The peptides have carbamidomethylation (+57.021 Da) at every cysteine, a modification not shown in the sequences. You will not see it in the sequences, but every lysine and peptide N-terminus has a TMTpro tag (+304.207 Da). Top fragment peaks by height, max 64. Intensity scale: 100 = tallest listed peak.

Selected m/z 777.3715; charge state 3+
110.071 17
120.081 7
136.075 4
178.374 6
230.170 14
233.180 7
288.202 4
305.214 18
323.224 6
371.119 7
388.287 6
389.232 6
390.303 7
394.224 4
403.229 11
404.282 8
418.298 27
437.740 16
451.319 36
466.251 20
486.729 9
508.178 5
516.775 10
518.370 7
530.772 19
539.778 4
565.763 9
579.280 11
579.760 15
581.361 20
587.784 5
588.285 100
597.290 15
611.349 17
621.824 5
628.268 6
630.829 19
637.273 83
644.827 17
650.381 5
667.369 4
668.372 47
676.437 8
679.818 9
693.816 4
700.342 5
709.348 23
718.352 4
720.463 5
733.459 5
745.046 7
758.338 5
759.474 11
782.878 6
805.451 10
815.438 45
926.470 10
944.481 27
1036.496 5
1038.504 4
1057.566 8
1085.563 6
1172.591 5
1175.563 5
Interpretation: IYSHS[Phospho]GEDIEFGCK, 80% / IYS[Phospho]HSGEDIEFGCK, 20%
The fragments leave the site open.
Peak labels under the best match: 110.071 is Imm-H | 120.081 is Imm-F | 136.075 is Imm-Y | 305.214 is tag ion | 390.303 is a1 | 394.224 is b4-H2O²⁺ | 403.229 is b4²⁺ | 418.298 is b1 | 437.740 is b5-H3PO4²⁺ | 451.319 is y1 | 466.251 is b6-H3PO4²⁺ | 486.729 is b5²⁺ | 530.772 is b7-H3PO4²⁺ | 579.760 is b7²⁺ | 581.361 is b2 | 588.285 is b8-H3PO4²⁺ | 611.349 is y2 | 628.268 is b8-H2O²⁺ | 637.273 is b8²⁺ | 644.827 is b9-H3PO4²⁺ | 650.381 is b3-H2O | 668.372 is y3 | 693.816 is b9²⁺ | 709.348 is b10-H3PO4²⁺ | 758.338 is b10²⁺ | 782.878 is b11-H3PO4²⁺ | 805.451 is b4 | 815.438 is y4 | 926.470 is y5-H2O | 944.481 is y5 | 1057.566 is y6 | 1172.591 is y7 | 1175.563 is b8-H3PO4

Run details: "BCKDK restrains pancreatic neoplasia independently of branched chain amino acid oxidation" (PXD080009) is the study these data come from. Taxonomy: Mus musculus. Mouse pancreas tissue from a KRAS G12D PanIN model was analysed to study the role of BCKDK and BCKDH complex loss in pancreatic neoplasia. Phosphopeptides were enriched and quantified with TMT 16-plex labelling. Experimental condition: material: pancreas tissue; extract: phosphopeptide enrichment (Fe-NTA). Proteins were proteolysed with trypsin. Setup: Orbitrap Fusion Lumos, HCD.